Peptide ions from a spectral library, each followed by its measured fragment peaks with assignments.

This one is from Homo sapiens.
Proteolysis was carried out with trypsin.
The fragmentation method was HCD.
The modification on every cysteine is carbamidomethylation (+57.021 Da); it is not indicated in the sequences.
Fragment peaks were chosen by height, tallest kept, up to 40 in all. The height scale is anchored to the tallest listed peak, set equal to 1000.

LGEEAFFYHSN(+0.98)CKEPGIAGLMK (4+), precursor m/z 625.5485
102.055   241 <E immonium>
110.071   141 <H immonium>
120.081   536 <F immonium>
129.102   371 <y1-H2O+>
130.086   135 <y1-NH3+>
136.076   271 <Y immonium>
143.118   268 <a2+>
147.113   242 <y1+>
159.077   205 <int. GE-CO>
159.092   170
171.113   431 <b2+>
171.149   247
187.071   437 <int. GE>
199.144   125
199.181   261
278.154   130 <y2+>
300.153   139 <b3+>
316.113   223 <int. GEE>
393.730   352 <y8++>
448.259   136 <y4+>
519.297   206 <y5+>
602.315   244 <y11++>
666.429   169
675.346   230
689.406   123 <y7+>
734.347   144
771.874   186 <y14++>
786.456   1000 <y8+>
796.037   129 <y21+++>
796.364   222 <y21+++ isotope>
838.406   131
853.405   164 <y15++>
915.501   135 <y9+>
926.942   239 <y16++>
953.470   243
1000.471   194 <y17++>
1024.488   144
1027.519   199
1036.493   232
1101.016   144
How sure: almost certain

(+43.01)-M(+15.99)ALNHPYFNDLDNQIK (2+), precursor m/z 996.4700
147.112   511 <y1+>
175.118   145
191.048   618 <b1+>
198.087   126 <b2-CH4SO+>
224.112   336 <int. NH-CO>
226.154   144
230.078   108 <int. ND>
235.119   130 <int. HP>
239.112   117
243.108   143 <int. NQ>
244.164   114
252.108   185 <int. NH>
260.197   187 <y2+>
262.085   1000 <b2+>
272.172   153
323.207   396
330.145   140
371.230   121 <y3-NH3+>
375.168   168 <b3+>
502.300   585 <y4+>
519.269   134
562.272   124 <b5-CH4SO+>
566.367   346
598.277   172 <a5+>
626.267   122 <b5+>
637.262   119 <int. PYFND>
730.413   179 <y6+>
861.383   118
865.368   112
893.403   132
894.422   118
943.464   123
952.423   110
979.422   148
1156.529   118
1269.577   136
1349.629   163 <y11-NH3+>
1366.661   860 <y11+>
1423.300   131
1447.639   142
How sure: almost certain

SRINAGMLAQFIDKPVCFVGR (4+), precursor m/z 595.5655
104.054   150 <M immonium>
110.072   114
115.051   128
120.081   602 <F immonium>
129.103   1000
130.065   92
131.082   89
136.076   287
157.061   100
157.134   87
175.120   199 <y1+>
200.103   113 <int. AQ>
202.082   202
226.118   165
233.165   111
240.135   122
244.130   109 <int. DK>
245.129   88
278.114   113
285.010   94
355.070   156
357.069   214
478.278   82 <y4+>
481.766   89 <y8++>
545.322   189
599.328   278 <b6+>
638.312   119 <y5+>
658.400   103
702.373   304 <a7+>
730.366   551 <b7+>
737.376   87 <y6+>
805.468   97
815.458   157 <a8+>
834.429   862 <y7+>
843.458   155 <b8+>
902.525   649
914.475   83
962.531   118 <y8+>
1030.611   88
1077.552   158 <y9+>
How sure: almost certain